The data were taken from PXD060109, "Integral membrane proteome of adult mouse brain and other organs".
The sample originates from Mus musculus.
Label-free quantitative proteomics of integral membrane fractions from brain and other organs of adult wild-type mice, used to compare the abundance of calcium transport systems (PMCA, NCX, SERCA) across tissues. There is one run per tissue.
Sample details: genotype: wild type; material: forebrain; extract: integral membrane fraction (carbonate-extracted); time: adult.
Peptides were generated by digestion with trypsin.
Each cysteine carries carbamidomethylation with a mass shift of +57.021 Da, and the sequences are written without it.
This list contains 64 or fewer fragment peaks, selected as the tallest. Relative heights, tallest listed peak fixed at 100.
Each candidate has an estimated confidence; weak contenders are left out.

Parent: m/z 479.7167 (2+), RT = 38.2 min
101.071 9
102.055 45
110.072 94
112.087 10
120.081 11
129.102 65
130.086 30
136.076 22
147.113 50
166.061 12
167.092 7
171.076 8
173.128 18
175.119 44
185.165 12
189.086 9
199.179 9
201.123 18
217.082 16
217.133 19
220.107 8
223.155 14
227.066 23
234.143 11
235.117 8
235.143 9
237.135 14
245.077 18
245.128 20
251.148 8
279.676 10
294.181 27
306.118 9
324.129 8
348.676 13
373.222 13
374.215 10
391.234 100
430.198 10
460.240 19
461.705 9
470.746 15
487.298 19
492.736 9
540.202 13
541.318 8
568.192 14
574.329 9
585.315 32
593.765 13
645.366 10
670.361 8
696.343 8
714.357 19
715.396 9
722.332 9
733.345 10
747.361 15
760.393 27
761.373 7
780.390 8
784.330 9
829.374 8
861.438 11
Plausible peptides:
* [+27.9949]-TDEGHPFK (0.85)
Modifications: formylation on the N-terminus; Calculated monoisotopic mass: 957.4192 Da; Share of listed intensity explained: 53%; Backbone bonds with an ion: 5 of 7; Species: Mus musculus
Annotated peaks: {"391.234": "y(3)", "110.072": "H immonium", "129.102": "y(1)-H2O", "147.113": "y(1)", "102.055": "a(1)", "585.315": "y(5)", "130.086": "y(1)-NH3", "294.181": "y(2)", "227.066": "b(2)-H2O", "245.128": "internal PF", "217.133": "internal PF-CO", "714.357": "y(6)", "245.077": "b(2)", "217.082": "a(2)", "373.222": "y(3)-H2O", "348.676": "y(6)-H2O^2", "120.081": "F immonium", "324.129": "b(6)-H2O^2", "696.343": "y(6)-H2O", "235.117": "internal HP"}